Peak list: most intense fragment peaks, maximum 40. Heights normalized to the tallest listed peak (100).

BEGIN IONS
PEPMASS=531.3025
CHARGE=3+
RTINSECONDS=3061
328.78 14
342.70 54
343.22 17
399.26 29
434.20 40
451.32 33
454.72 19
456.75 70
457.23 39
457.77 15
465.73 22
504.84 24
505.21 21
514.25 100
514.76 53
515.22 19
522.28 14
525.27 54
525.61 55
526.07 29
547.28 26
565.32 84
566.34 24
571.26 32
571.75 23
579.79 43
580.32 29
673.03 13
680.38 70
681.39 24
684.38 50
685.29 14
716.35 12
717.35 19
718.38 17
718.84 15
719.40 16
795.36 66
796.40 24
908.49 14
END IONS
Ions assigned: 451.32 is y1 +K[TMTpro] | 565.32 is y2 +N | 680.38 is y3 +N[Deamidated] | 795.36 is y4 +D | 908.49 is y5 +L | 454.72 is y5^2+ | 579.79 is y7^2+ +LH | 434.20 is b1 +[TMTpro]-E | 547.28 is b2 +L | 684.38 is b3 +H | 342.70 is b3^2+ | 399.26 is b4^2+ +L | 456.75 is b5^2+ +D | 514.25 is b6^2+ +N[Deamidated] | 571.26 is b7^2+ +N | 505.21 is b6-H2O^2+ | 525.61 is prec-H2O^3+ | 566.34 is y2 M+1 | 681.39 is y3 M+1 | 685.29 is b3 M+1 | 796.40 is y4 M+1
Proposed peptides:
* [TMTpro]-ELHLDN[Deamidated]NK[TMTpro] (confidence 0.90)
* [TMTpro]-ELHLDNN[Deamidated]K[TMTpro] (confidence 0.10)
The doubt is over which residue is modified.
Mods: a TMTpro tag on the N-terminus, deamidation on N6 and a TMTpro tag on K8; Elemental formula: C57[13C]14H116N14[15N]4O22; Mass error: -0.4 ppm

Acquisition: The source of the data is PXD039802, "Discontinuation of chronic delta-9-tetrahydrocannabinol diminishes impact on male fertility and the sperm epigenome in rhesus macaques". Material from Macaca mulatta was analysed. Sample conditions: run type: fraction series; material: seminal fluid; mixed conditions: pre-THC, moderate THC, heavy THC and post-discontinuation samples plus pooled reference. For digestion, trypsin was used. Instrument of acquisition: Orbitrap Fusion. The fragment scans are low resolution (about ±0.5 m/z).